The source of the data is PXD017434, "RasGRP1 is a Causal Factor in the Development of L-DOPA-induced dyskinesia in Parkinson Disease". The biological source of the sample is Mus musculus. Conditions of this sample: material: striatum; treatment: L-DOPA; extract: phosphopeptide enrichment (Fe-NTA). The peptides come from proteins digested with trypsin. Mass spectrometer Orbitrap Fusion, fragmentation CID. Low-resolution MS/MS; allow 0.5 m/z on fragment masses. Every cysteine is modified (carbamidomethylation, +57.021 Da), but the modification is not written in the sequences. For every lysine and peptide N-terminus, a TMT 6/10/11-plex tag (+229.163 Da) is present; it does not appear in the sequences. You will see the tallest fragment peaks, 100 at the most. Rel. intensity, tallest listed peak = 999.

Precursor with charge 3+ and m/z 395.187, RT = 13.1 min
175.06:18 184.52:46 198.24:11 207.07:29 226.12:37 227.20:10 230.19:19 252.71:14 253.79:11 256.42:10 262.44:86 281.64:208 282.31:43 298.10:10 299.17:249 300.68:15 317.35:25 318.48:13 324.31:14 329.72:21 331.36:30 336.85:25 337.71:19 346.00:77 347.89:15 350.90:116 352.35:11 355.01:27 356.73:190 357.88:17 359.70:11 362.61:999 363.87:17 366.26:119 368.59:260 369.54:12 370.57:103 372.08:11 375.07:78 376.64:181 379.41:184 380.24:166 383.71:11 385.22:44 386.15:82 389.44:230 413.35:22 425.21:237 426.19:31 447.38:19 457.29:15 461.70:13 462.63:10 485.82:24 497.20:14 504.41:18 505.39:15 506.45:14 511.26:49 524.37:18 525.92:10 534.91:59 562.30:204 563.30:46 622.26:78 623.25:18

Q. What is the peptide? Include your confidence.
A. S(ph)PQHYSR [highly likely, 95%]

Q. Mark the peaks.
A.
425.21: y3
562.30: y4
281.64: y4^2
622.26: b3
331.36: b4-H3PO4^2
362.61: prec-H3PO4^3
389.44: prec-H2O^3
426.19: y3 13C
563.30: y4 13C
623.25: b3 13C

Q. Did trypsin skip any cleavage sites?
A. None were missed.